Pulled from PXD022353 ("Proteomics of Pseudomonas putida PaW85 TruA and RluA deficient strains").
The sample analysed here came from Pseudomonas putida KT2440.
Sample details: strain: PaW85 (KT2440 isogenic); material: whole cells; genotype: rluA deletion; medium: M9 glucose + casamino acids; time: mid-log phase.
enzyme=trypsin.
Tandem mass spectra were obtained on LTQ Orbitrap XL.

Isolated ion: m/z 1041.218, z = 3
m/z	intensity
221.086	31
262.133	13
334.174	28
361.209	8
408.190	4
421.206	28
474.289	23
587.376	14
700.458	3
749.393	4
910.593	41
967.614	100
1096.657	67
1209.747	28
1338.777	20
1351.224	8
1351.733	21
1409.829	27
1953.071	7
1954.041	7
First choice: GYLSPYFVNKPDTMVAELEGPLLLLVDK
Certainty: probable, 90%
Matched intensity: 89%
Taxon: Pseudomonas putida
Measured neutral mass: 3120.632 Da
Matched peaks: 334.174 [b3+] | 361.209 [y3+] | 408.190 [internal PYF] | 421.206 [b4+] | 474.289 [y4+] | 587.376 [y5+] | 700.458 [y6+] | 749.393 [internal PYFVNK] | 910.593 [y8+] | 967.614 [y9+] | 1096.657 [y10+] | 1209.747 [y11+] | 1338.777 [y12+] | 1351.224 [y24++] | 1351.733 [y24++ iso1] | 1409.829 [y13+] | 1953.071 [y18+]